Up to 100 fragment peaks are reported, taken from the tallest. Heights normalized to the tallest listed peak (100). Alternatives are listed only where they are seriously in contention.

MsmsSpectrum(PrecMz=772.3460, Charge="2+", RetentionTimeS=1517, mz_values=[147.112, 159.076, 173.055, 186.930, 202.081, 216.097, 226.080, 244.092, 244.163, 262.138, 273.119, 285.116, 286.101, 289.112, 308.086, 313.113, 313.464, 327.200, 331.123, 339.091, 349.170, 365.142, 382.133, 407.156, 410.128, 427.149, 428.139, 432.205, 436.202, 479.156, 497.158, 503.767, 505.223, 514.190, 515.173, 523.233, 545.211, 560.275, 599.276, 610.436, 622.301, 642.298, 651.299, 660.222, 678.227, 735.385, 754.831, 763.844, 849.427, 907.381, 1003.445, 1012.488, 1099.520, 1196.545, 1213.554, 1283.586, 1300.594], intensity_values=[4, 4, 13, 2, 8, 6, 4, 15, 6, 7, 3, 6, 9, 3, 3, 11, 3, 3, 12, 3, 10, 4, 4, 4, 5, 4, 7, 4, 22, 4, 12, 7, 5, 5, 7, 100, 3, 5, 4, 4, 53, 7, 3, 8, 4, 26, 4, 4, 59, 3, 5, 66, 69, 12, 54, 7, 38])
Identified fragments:
m/z 147.112: y1 +K
m/z 262.138: y2 +D
m/z 349.170: y3 +S
m/z 436.202: y4 +S
m/z 523.233: y5 +S
m/z 622.301: y6 +V
m/z 735.385: y7 +L
m/z 849.427: y8 +N
m/z 1012.488: y9 +Y
m/z 1099.520: y10 +S
m/z 1213.554: y11 +N
m/z 1300.594: y12 +S
m/z 173.055: b2 +GD
m/z 244.092: b3 +A
m/z 331.123: b4 +S
m/z 505.223: y5-H2O
m/z 1196.545: y11-NH3
m/z 226.080: b3-H2O
m/z 313.113: b4-H2O
m/z 428.139: b5-NH3
m/z 514.190: b6-H2O
m/z 515.173: b6-NH3
m/z 678.227: b7-NH3
m/z 1003.445: b10-H2O
m/z 216.097: a3
m/z 159.076: int(AS)
m/z 202.081: int(SN)
m/z 273.119: int(ASN)
m/z 289.112: int(SNS)
m/z 327.200: int(NLV)
m/z 365.142: int(NSY)
Match: GDASNSYNLVSSSDK, almost certain
Modified residues: none; Elemental formula: C62H98N18O28; Matched intensity: 83%; Cleavages seen: 13 of 14; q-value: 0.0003; Neutral mass: 1542.677 Da

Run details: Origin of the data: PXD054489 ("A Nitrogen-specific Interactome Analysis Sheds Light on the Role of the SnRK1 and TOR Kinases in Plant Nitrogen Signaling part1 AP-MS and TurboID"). Organism(s): Arabidopsis thaliana. Conditions of this sample: strain: PSB-D cell culture; material: cell suspension culture cells. Cleavage enzyme: trypsin. The mass spectrometer was Q Exactive.